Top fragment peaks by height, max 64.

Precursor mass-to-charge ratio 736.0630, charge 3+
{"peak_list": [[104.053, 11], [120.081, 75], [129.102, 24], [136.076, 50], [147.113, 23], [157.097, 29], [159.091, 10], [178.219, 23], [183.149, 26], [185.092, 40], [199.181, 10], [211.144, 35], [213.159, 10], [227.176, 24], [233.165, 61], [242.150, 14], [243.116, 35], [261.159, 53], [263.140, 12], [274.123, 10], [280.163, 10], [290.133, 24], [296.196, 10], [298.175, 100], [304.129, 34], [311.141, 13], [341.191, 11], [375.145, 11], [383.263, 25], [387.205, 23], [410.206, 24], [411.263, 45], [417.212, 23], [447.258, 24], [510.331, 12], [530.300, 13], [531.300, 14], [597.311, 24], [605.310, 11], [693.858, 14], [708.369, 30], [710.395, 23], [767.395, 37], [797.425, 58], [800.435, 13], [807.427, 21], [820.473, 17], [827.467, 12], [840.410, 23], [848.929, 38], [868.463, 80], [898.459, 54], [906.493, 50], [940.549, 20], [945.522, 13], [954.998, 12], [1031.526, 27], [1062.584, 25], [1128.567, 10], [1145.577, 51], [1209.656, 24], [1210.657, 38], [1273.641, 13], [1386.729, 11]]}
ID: SPLIVYFLQNYASLQQHGK - 0.99
Molecular formula: C103H156N26O28
Calculated monoisotopic mass: 2205.1582 Da
Intensity explained: 69%
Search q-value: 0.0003
Ions assigned:
mz,ion
120.081,imm F
129.102,y1-18
136.076,imm Y
147.113,y1
157.097,a2
183.149,internal-PL-28
185.092,b2
199.181,internal-LI-28
211.144,internal-PL
213.159,internal-IV
227.176,internal-LI
233.165,internal-FL-28
242.150,internal-LQ
261.159,internal-FL
263.140,internal-VY
280.163,b3-18
298.175,b3
311.141,internal-YF
341.191,y3
383.263,a4
410.206,internal-VYF
411.263,b4
510.331,b5
597.311,y5
693.858,y12^2
710.395,y6
767.395,y13^2
797.425,y7
820.473,b7
840.410,y14-17^2
848.929,y14^2
868.463,y8
898.459,y15^2
954.998,y16^2
1031.526,y9
1145.577,y10
1273.641,y11
1386.729,y12

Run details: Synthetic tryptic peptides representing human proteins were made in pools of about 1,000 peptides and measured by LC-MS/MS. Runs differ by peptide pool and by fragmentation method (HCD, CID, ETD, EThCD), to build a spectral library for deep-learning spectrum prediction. Sample conditions: run type: standard; material: synthetic tryptic peptide pool. Instrument and fragmentation method: Orbitrap Fusion ETD, HCD. Source: synthetic peptides.